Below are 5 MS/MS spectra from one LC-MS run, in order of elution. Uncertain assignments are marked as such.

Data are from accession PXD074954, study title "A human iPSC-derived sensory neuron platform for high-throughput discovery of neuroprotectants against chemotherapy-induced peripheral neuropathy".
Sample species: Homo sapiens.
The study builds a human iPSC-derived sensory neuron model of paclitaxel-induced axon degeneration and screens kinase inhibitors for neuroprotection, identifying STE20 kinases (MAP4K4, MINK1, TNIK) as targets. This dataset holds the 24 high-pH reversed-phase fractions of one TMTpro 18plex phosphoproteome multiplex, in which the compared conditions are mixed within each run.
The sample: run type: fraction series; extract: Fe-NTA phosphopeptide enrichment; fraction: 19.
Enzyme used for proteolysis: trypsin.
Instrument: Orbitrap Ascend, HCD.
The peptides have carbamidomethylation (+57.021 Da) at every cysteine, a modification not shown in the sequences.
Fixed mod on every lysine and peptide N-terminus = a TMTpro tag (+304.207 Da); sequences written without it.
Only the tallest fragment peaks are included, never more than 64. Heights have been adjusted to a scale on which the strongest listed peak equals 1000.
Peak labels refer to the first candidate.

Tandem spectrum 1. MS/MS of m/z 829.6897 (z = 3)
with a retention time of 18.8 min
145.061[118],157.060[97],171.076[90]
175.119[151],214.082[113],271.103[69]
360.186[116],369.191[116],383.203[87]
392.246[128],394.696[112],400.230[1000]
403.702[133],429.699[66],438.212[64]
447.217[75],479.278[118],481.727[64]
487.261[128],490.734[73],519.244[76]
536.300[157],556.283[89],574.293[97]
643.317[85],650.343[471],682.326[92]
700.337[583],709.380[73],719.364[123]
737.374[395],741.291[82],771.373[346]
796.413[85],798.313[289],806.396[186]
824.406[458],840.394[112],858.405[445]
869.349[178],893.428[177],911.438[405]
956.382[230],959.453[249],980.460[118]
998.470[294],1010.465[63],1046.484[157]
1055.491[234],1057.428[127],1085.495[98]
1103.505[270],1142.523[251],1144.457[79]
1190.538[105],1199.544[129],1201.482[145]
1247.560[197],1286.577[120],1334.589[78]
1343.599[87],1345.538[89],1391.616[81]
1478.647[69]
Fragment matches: {"y1": 175.119, "y4": 400.230, "y5": 487.261, "y6": 574.293, "y7": 741.291, "y8": 798.313, "y9": 869.349, "y10": 956.382, "y11": 1057.428, "y12": 1144.457, "y13": 1201.482, "y15": 1345.538, "b1": 392.246, "b2": 479.278, "b3": 536.300, "b4": 650.343, "b5": 737.374, "b6": 824.406, "b7": 911.438, "b8": 998.470, "b9": 1055.491, "b10": 1142.523, "b11": 1199.544, "b12": 1286.577, "b13": 1343.599, "y4-NH3": 383.203, "y6-H2O": 556.283, "y7-H3PO4": 643.317, "y8-H3PO4": 700.337, "y9-H3PO4": 771.373, "y10-H3PO4": 858.405, "y11-H3PO4": 959.453, "y12-H3PO4": 1046.484, "y13-H3PO4": 1103.505, "y14-H3PO4": 1190.538, "y15-H3PO4": 1247.560, "y16-H3PO4": 1334.589, "y17-H3PO4": 1391.616, "y18-H3PO4": 1478.647, "b5-H2O": 719.364, "b6-H2O": 806.396, "b7-H2O": 893.428, "b8-H2O": 980.460, "a5": 709.380, "a6": 796.413, "int. SG": 145.061}
Proposed sequence: SSGNSSSSGSGSGSTSAGS(ph)SSPGAR, probability 0.50; SSGNSSSSGSGSGSTSAGSS(ph)SPGAR, probability 0.40; SSGNSSSSGSGSGSTSAGSSS(ph)PGAR, probability 0.10
Too few site-determining ions to place the modification firmly.

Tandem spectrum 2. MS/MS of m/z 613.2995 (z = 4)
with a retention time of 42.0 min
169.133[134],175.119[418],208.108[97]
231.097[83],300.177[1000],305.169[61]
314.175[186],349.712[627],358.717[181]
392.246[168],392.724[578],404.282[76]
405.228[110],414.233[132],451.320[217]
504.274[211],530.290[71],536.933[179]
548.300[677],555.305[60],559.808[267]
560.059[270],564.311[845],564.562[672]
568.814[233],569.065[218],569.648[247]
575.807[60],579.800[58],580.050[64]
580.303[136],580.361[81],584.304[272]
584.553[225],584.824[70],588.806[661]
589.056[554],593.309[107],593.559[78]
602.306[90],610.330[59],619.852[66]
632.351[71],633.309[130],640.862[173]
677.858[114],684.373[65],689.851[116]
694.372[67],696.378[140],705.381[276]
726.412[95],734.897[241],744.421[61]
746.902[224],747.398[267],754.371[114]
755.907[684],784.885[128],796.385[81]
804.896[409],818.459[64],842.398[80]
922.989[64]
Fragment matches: {"y1": 175.119, "y6^2": 392.724, "y10^2": 633.309, "y11^2": 689.851, "y12^2": 754.371, "y13^2": 804.896, "y13^3": 536.933, "y15^3": 602.306, "b1": 392.246, "b5": 842.398, "y11-H3PO4^2": 640.862, "y12-H3PO4^2": 705.381, "y13-H3PO4^2": 755.907, "y13-NH3^2": 796.385, "b3-H3PO4": 548.300, "b5-H3PO4": 744.421, "b12-H3PO4^2": 784.885, "precursor-H3PO4^4": 588.806, "int. PIRQD": 610.330, "precursor-H3PO4^4+i": 589.056}
Proposed sequence: SSS(ph)PVTELASRS(ph)PIRQDR, probability 0.70; SS(ph)SPVTELASRS(ph)PIRQDR, probability 0.15; SSS(ph)PVTELAS(ph)RSPIRQDR, probability 0.05
Too few site-determining ions to place the modification firmly.

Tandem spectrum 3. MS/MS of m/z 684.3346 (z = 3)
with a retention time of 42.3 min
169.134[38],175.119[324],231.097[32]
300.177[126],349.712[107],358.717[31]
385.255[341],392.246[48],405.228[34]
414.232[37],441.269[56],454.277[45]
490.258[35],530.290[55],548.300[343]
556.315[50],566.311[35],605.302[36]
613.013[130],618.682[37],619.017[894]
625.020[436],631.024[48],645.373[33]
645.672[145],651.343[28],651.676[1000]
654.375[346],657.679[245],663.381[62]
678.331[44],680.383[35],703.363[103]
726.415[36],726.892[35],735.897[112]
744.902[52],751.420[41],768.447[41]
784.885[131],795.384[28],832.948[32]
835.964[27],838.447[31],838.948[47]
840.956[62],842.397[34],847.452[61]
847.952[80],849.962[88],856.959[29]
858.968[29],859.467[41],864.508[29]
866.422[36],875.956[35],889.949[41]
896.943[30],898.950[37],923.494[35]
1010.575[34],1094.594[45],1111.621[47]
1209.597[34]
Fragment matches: {"y1": 175.119, "y3": 385.255, "y6": 795.384, "y7": 866.422, "y8^2": 490.258, "y10": 1209.597, "y10^2": 605.302, "y12^2": 703.363, "b1": 392.246, "b5": 842.397, "y4-H3PO4": 454.277, "y7-H3PO4": 768.447, "y8-H3PO4^2": 441.269, "y9-H3PO4": 1010.575, "y10-H3PO4": 1111.621, "y10-H3PO4^2": 556.315, "y12-H3PO4^2": 654.375, "b3-H3PO4": 548.300, "b12-H3PO4^2": 784.885, "b14-H3PO4^2": 889.949, "precursor-H3PO4^3": 651.676, "precursor-H2O^3": 678.331, "int. TE": 231.097}
Proposed sequence: SSS(ph)PVTELASRS(ph)PIR, probability 0.90; SS(ph)SPVTELASRS(ph)PIR, probability 0.05
Too few site-determining ions to place the modification firmly.
Modified residues: phosphorylation on S3 and phosphorylation on S12
Calculated mass: 2049.9822 Da
Error: -0.1 ppm
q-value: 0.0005

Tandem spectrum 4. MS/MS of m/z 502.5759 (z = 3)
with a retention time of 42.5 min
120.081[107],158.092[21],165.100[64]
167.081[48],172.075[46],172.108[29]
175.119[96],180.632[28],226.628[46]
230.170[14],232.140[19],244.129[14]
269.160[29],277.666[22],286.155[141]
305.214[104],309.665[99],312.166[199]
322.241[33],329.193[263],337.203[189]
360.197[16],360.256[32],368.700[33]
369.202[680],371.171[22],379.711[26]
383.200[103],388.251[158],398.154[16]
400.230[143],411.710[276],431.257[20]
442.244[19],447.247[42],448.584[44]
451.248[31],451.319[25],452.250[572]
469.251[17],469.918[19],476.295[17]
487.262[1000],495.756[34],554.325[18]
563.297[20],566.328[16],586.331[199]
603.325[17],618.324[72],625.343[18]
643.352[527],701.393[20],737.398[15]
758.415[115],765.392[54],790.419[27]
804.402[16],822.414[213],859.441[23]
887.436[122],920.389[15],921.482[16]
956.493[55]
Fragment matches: {"y1": 175.119, "y2": 232.140, "y3": 329.193, "y3^2": 165.100, "y4": 400.230, "y5": 487.262, "y6": 586.331, "y7": 643.352, "y8": 790.419, "b1": 452.250, "b5": 920.389, "y1-NH3": 158.092, "y3-NH3": 312.166, "y4-NH3": 383.200, "y5-H2O": 469.251, "y7-H2O": 625.343, "y9-H3PO4": 859.441, "y10-H3PO4": 956.493, "b3-H3PO4": 618.324, "b4-H3PO4": 765.392, "b5-H3PO4": 822.414, "b6-H3PO4": 921.482, "precursor-H3PO4^3": 469.918, "int. GVS": 244.129, "imm F": 120.081, "tag ion": 305.214}
Proposed sequence: M(ox)PS(ph)FGVSAPGR, probability 0.99
Modified residues: oxidation on M1 and phosphorylation on S3
Calculated mass: 1504.7070 Da
Error: -0.8 ppm
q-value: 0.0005

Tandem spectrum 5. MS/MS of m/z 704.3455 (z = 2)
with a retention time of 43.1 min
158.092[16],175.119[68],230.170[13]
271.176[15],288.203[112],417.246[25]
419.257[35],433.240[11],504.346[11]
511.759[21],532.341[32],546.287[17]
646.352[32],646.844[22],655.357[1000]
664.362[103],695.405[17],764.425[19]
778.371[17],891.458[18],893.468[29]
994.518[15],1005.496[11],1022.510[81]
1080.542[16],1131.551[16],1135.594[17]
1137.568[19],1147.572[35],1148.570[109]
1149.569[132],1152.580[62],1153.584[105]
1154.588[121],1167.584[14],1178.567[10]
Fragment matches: {"y1": 175.119, "y2": 288.203, "y3": 417.246, "y4": 546.287, "b1": 419.257, "b2": 532.341, "b3": 695.405, "y1-NH3": 158.092, "y2-NH3": 271.176, "y6-H3PO4": 778.371, "y7-H3PO4": 891.458, "b4-H3PO4": 764.425, "b5-H3PO4": 893.468, "b6-H3PO4": 1022.510, "b7-H3PO4": 1135.594, "a2": 504.346, "precursor-H3PO4^2": 655.357}
Proposed sequence: NIYS(ph)EELR, probability 0.99
Modified residues: phosphorylation on S4
Calculated mass: 1406.6768 Da
Error: -0.2 ppm
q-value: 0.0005